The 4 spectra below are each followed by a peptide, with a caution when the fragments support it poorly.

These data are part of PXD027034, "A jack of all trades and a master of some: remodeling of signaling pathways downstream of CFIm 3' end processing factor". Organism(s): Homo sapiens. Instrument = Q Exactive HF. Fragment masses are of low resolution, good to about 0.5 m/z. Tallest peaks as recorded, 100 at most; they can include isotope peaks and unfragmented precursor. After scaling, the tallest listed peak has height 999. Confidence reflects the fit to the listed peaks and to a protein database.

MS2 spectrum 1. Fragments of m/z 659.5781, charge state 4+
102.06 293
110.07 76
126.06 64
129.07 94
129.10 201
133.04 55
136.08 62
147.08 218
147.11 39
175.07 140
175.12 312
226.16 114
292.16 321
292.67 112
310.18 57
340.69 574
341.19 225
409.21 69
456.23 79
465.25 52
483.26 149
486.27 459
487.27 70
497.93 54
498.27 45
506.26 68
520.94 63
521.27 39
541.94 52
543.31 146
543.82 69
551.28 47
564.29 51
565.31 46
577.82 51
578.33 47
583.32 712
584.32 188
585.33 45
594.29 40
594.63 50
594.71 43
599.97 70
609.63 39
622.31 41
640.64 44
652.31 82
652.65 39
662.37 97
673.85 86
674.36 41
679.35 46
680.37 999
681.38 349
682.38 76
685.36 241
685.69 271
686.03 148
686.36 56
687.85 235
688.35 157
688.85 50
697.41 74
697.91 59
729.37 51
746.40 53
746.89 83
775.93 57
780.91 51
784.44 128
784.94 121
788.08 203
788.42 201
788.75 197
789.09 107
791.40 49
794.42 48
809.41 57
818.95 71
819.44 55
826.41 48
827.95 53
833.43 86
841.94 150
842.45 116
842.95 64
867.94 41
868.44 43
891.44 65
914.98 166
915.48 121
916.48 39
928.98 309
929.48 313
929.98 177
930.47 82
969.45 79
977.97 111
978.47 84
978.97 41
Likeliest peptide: unidentified
Observed mass: 2634.283 Da

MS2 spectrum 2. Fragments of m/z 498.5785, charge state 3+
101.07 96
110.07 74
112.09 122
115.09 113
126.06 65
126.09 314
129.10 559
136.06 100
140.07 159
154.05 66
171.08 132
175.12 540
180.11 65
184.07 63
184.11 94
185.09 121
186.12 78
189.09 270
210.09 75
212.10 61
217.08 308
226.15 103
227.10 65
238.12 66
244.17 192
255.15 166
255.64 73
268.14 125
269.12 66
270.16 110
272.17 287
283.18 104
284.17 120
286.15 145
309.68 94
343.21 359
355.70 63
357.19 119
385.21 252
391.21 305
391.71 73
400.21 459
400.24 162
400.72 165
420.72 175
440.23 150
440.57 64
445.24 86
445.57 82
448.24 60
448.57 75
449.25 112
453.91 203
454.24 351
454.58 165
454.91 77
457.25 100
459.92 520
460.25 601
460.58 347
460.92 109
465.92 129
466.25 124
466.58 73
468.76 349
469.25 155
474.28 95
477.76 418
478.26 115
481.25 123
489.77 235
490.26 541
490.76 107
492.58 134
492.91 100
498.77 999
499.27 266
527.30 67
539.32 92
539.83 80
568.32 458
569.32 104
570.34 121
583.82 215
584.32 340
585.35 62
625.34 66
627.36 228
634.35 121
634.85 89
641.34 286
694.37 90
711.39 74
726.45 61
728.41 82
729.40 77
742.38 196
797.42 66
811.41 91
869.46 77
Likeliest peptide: no confident match
Observed mass: 1492.714 Da

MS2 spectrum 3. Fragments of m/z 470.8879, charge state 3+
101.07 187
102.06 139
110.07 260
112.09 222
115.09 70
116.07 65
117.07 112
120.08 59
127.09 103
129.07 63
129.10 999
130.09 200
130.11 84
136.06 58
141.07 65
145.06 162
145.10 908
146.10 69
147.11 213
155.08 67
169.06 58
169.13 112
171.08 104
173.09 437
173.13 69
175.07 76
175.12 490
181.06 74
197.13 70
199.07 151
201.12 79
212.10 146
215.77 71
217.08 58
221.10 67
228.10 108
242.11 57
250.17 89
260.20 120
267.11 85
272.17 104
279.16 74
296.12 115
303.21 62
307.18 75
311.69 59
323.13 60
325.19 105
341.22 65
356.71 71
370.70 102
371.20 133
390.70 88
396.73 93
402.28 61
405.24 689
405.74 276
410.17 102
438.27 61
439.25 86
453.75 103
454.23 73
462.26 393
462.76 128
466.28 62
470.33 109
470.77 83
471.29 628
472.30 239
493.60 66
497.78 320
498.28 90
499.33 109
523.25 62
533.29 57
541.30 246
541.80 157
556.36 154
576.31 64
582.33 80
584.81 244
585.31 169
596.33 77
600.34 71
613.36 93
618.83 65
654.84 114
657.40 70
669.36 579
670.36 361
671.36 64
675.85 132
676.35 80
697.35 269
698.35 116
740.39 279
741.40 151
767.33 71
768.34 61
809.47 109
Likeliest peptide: GSSSANPVNS[+79.9663]VRR
How sure: very strong
Protein match: Kinesin-like protein KIF2C (KIF2C, Q99661)
Species: Homo sapiens
Observed mass: 1409.642 Da
Assignments:
b2: 145.10
y1: 175.12
y8-H3PO4^2: 462.26
y9-H3PO4^2: 497.78
y6^2: 405.74
a2: 117.07
y7-H3PO4: 809.47
y4-H3PO4: 499.33
b2-H2O: 127.09
y5-H3PO4: 613.36
y7^2: 454.23
b12^2: 618.83

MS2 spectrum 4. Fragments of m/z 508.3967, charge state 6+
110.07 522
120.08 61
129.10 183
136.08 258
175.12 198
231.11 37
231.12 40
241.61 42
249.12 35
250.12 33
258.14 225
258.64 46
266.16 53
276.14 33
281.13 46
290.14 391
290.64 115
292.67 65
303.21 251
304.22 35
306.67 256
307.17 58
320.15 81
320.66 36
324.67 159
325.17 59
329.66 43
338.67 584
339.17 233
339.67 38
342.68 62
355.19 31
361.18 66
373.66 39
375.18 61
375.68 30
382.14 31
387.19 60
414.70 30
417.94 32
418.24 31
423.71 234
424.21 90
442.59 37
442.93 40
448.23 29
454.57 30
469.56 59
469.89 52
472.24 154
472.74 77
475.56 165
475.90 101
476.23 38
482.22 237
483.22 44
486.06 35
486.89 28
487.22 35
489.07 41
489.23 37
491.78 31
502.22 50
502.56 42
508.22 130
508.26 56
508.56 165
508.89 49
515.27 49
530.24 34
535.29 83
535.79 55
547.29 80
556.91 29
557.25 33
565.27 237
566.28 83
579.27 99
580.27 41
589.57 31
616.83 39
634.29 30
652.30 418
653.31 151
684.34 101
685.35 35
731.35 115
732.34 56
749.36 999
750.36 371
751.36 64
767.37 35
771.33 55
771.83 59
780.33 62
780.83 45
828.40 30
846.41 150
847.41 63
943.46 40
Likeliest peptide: unidentified
Observed mass: 3044.337 Da